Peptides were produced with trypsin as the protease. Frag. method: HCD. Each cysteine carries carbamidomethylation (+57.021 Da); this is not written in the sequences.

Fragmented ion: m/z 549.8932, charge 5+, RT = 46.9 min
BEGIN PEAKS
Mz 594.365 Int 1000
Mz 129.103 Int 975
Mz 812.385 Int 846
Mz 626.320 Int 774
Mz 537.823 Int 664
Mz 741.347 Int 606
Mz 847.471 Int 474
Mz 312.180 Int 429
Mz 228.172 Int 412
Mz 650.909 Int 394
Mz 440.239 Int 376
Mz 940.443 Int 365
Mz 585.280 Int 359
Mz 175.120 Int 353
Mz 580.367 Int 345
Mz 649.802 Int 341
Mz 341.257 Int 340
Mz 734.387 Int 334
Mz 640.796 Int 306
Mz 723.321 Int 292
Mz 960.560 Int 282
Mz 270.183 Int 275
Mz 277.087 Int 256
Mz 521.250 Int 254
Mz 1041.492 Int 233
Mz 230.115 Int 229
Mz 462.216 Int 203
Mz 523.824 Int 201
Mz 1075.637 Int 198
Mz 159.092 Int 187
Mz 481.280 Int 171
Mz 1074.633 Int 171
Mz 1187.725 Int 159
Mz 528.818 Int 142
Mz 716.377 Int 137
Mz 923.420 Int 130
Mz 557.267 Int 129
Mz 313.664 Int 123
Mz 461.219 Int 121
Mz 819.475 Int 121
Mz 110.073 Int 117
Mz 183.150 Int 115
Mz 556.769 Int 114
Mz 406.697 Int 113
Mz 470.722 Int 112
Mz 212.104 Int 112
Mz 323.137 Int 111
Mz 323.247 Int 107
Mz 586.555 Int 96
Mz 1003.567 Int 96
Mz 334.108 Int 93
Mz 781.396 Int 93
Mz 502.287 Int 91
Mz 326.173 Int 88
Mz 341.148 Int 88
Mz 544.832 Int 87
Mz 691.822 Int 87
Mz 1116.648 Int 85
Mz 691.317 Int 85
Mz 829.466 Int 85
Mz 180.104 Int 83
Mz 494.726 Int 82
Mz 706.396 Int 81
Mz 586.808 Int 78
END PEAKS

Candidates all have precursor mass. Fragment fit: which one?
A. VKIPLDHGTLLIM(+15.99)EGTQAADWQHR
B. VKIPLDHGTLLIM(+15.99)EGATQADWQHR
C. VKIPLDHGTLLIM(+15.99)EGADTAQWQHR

B; VKIPLDHGTLLIM(+15.99)EGATQADWQHR.

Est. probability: 98%
Explained peaks: 594.365: b11++; 812.385: y6; 626.320: y4; 537.823: b10++; 741.347: y5; 312.180: y2; 228.172: b2; 650.909: b12++; 440.239: y3; 940.443: y7; 585.280: y10++; 175.120: y1; 649.802: y11++; 341.257: b3; 640.796: y11-H2O++; 723.321: y12++; 277.087: int M(+15.99)E; 521.250: y8++; 1041.492: y8; 230.115: int TQ; 462.216: y7-NH3++; 1075.637: b10 M+1; 159.092: Imm-W; 481.280: b9++; 1074.633: b10; 1187.725: b11; 528.818: b10-H2O++; 923.420: y7-NH3; 557.267: y9++ M+1; 313.664: y4++; 110.073: Imm-H; 556.769: y9++; 406.697: y6++; 470.722: y7++; 212.104: int TQ-H2O; 323.247: b3-H2O; 334.108: int M(+15.99)EG; 326.173: int PLD; 691.822: y12-CH4SO++ M+1; 691.317: y12-CH4SO++